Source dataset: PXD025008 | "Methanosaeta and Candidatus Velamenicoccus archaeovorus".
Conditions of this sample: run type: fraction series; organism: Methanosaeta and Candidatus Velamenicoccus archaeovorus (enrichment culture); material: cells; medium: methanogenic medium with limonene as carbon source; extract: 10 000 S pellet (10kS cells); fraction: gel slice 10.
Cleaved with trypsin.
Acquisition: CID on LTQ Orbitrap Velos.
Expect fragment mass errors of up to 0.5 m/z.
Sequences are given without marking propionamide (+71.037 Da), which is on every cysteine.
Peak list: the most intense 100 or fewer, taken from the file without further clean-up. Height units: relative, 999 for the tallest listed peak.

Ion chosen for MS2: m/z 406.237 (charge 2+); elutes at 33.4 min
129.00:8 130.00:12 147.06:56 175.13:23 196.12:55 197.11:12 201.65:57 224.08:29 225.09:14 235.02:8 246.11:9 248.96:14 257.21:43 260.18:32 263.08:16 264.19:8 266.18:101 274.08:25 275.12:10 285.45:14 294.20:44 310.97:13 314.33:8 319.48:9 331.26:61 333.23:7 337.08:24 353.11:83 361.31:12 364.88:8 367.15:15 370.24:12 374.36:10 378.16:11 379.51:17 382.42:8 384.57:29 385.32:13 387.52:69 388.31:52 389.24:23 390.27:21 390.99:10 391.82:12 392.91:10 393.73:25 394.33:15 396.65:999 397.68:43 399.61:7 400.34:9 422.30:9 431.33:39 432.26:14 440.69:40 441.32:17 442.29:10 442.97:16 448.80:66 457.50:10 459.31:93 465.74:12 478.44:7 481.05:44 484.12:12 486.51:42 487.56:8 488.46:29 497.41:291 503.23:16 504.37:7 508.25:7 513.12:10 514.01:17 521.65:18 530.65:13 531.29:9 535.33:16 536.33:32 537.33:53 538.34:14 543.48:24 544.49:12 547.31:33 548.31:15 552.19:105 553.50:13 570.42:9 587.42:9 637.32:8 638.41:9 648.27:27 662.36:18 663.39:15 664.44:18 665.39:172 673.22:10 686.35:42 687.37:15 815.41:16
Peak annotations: y1+ +K at 147.06, y2+ +L at 260.18, y3+ +A at 331.26, y4+ +Q at 459.31, y5++ +Q at 294.20, b3+ +(pyro)-QIQ at 353.11, b4+ +Q at 481.05, b5+ +A at 552.19, b6+ +L at 665.39, b6-NH3+ at 648.27
Peptide call: (pyro)-QIQQALK
Match probability: 95%
Modified residues: cyclisation to pyroglutamate on the N-terminus
Chemical formula: C36H62N10O11
Monoisotopic mass: 810.4600 Da
Intensity explained: 19%
Bond coverage: 5 of 6
Precursor neutral mass: 810.459 Da
Order taken from the database: Q1-I2